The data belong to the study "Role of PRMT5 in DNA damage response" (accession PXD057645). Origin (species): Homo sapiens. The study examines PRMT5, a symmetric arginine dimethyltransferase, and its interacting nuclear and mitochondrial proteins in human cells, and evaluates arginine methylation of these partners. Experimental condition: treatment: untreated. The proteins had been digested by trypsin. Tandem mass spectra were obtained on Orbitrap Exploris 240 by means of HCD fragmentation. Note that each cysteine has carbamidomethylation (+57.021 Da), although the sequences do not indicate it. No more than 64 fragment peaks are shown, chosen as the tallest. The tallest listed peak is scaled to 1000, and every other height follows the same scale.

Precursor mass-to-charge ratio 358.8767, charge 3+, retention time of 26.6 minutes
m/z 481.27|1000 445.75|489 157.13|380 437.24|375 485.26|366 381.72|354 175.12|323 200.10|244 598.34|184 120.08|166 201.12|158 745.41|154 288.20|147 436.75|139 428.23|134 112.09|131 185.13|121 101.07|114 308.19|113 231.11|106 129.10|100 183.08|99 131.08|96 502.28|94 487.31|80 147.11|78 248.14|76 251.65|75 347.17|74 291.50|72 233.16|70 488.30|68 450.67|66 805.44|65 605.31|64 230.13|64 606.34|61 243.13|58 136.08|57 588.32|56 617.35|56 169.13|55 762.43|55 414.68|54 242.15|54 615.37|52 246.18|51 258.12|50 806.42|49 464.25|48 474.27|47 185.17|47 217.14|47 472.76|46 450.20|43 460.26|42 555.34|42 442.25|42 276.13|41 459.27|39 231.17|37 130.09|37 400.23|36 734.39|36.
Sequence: LAQFIGNRR (confidence 0.99)
PTMs: none
Formula: C47H79N17O12
Theoretical neutral mass: 1073.6094 Da
Precursor error: -1.1 ppm
Intensity explained: 67%
Protein: Nucleolar protein 56 (NOP56, O00567)
Residues: 213-221
Species: Homo sapiens
Measured neutral mass: 1073.608 Da
Order not fixed by the main ion series: G6-R8
Identified fragments:
m/z 481.27|1000[y8^2+] 445.75|489[y7^2+] 157.13|380[a2] 437.24|375[y7-17^2+] 485.26|366[y4-17] 381.72|354[y6^2+] 175.12|323[y1] 200.10|244[int AQ] 598.34|184[y5-17] 120.08|166[imm F] 201.12|158[?] 745.41|154[y6-17] 288.20|147[?] 436.75|139[?] 428.23|134[y3-17] 112.09|131[imm R-17] 185.13|121[b2] 101.07|114[imm Q] 308.19|113[y5^2+] 231.11|106[?] 129.10|100[?] 183.08|99[?] 131.08|96[?] 502.28|94[y4] 487.31|80[?] 147.11|78[?] 248.14|76[int QF-28] 251.65|75[y4^2+] 347.17|74[int AQF] 291.50|72[?] 233.16|70[?] 488.30|68[?] 450.67|66[?] 805.44|65[?] 605.31|64[?] 230.13|64[?] 606.34|61[?] 243.13|58[y4-17^2+] 136.08|57[?] 588.32|56[?] 617.35|56[?] 169.13|55[?] 762.43|55[y6] 414.68|54[?] 242.15|54[?] 615.37|52[y5] 246.18|51[?] 258.12|50[?] 806.42|49[?] 464.25|48[?] 474.27|47[?] 185.17|47[?] 217.14|47[?] 472.76|46[y8-17^2+] 450.20|43[?] 460.26|42[?] 555.34|42[?] 442.25|42[?] 276.13|41[int QF] 459.27|39[?] 231.17|37[?] 130.09|37[?] 400.23|36[?] 734.39|36[?].